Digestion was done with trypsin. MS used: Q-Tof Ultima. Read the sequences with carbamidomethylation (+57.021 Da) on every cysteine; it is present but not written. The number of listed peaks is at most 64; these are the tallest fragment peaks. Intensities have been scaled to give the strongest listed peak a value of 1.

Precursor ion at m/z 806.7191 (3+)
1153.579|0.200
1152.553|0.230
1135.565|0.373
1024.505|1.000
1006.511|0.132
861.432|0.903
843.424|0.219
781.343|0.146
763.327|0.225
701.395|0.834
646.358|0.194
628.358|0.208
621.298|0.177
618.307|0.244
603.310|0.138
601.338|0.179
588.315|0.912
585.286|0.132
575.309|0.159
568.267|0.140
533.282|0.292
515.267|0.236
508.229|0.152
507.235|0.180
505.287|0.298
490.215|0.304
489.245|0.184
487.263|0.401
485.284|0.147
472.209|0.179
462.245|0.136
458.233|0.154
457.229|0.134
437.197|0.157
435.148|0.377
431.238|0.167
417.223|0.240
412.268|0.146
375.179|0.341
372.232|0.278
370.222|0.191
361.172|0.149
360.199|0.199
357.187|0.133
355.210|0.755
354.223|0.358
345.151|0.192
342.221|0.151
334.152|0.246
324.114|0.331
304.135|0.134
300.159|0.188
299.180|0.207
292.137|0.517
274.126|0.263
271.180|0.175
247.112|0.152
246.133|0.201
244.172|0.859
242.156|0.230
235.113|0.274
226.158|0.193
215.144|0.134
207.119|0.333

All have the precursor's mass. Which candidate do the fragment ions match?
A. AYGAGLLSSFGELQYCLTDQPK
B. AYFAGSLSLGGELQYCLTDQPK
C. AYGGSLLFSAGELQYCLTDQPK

Chosen: A (AYGAGLLSSFGELQYCLTDQPK).

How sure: almost certain, 99%
Ions assigned:
* 207.12 = a2
* 215.14 = int. LT
* 226.16 = y2-H2O
* 235.11 = b2
* 242.16 = int. LQ
* 244.17 = y2
* 274.13 = b3-H2O
* 292.14 = b3
* 299.18 = int. GAGL
* 300.16 = int. GEL
* 324.11 = int. YC
* 334.15 = int. FGE
* 345.15 = int. TDQ
* 354.22 = y3-H2O
* 355.21 = y3-NH3
* 372.23 = y3
* 375.18 = int. CLT
* 437.20 = int. YCL
* 458.23 = int. LTDQ
* 487.26 = y4
* 490.22 = int. CLTD
* 505.29 = a6
* 515.27 = b6-H2O
* 533.28 = b6
* 568.27 = y9-NH3^2
* 588.32 = y5
* 628.36 = b7-H2O
* 646.36 = b7
* 701.40 = y6
* 843.42 = y14^2
* 861.43 = y7
* 1006.51 = b11-H2O
* 1024.51 = b11
* 1135.57 = b12-H2O
* 1152.55 = y9
* 1153.58 = b12